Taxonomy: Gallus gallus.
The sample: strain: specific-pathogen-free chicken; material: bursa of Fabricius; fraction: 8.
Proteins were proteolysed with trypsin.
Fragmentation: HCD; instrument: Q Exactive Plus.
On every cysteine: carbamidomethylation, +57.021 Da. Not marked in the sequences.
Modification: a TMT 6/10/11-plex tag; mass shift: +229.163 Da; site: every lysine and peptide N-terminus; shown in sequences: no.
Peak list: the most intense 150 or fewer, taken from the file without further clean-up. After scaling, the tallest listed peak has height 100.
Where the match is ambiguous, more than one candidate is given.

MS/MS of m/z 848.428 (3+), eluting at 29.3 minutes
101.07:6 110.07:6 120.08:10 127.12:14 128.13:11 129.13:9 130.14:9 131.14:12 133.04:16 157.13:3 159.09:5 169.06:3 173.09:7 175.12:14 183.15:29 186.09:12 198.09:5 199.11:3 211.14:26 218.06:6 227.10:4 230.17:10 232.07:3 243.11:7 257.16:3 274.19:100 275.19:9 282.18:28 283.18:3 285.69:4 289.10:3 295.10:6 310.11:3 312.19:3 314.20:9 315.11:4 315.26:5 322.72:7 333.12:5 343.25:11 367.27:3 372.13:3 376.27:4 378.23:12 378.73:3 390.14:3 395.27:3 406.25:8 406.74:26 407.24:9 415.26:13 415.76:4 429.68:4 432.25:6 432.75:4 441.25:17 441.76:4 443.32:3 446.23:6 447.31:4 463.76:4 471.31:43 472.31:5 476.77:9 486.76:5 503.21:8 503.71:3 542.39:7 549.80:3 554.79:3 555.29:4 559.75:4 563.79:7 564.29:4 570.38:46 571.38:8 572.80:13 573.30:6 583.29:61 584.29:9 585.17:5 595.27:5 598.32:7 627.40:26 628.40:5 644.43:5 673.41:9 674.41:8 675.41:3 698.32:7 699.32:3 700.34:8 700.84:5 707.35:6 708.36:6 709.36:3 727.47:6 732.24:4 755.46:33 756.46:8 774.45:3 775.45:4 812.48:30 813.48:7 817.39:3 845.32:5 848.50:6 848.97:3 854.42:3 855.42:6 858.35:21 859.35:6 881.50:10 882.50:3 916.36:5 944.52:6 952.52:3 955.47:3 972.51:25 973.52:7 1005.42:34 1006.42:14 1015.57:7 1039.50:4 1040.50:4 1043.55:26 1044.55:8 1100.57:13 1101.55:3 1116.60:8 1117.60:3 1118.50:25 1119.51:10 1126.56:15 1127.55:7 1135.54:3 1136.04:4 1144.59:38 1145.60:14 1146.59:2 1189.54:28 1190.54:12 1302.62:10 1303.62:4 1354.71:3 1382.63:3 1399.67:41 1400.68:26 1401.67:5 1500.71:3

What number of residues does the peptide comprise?
Number of residues: 21.

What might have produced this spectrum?
LQVGQGCATPLALFCDHGDVR
Reliability: 99%

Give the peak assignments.
101.07,Q immonium
110.07,H immonium
120.08,F immonium
127.12,reporter ion
128.13,reporter ion
129.13,reporter ion
130.14,reporter ion
131.14,reporter ion
133.04,C(cam) immonium
173.09,internal AT
175.12,y1
183.15,internal PL-CO
186.09,internal GQ
199.11,internal TP
211.14,internal PL
218.06,internal GC
230.17,cleaved tag
232.07,internal CA
243.11,internal GQG
257.16,y2-NH3
274.19,y2
275.19,y2 M+1
282.18,internal PLA
283.18,internal PLA M+1
289.10,internal GCA
310.11,internal DHG
312.19,internal TPL
315.11,internal CAT-H2O
315.26,a1
333.12,internal CAT
343.25,b1
390.14,internal GCAT
395.27,internal PLAL
429.68,y7++
443.32,a2
446.23,y4
471.31,b2
472.31,b2 M+1
503.21,y8++
503.71,y8++ M+1
559.75,y9++
570.38,b3
571.38,b3 M+1
583.29,y5
584.29,y5 M+1
595.27,y10++
627.40,b4
628.40,b4 M+1
698.32,y6
699.32,y6 M+1
700.34,y12++
700.84,y12++ M+1
727.47,a5
755.46,b5
756.46,b5 M+1
812.48,b6
813.48,b6 M+1
858.35,y7
859.35,y7 M+1
944.52,a7
972.51,b7
973.52,b7 M+1
1005.42,y8
1006.42,y8 M+1
1043.55,b8
1044.55,b8 M+1
1116.60,a9
1117.60,a9 M+1
1118.50,y9
1119.51,y9 M+1
1135.54,b19++
1136.04,b19++ M+1
1144.59,b9
1145.60,b9 M+1
1189.54,y10
1190.54,y10 M+1
1302.62,y11
1303.62,y11 M+1
1399.67,y12
1400.68,y12 M+1
1401.67,y12 M+2
1500.71,y13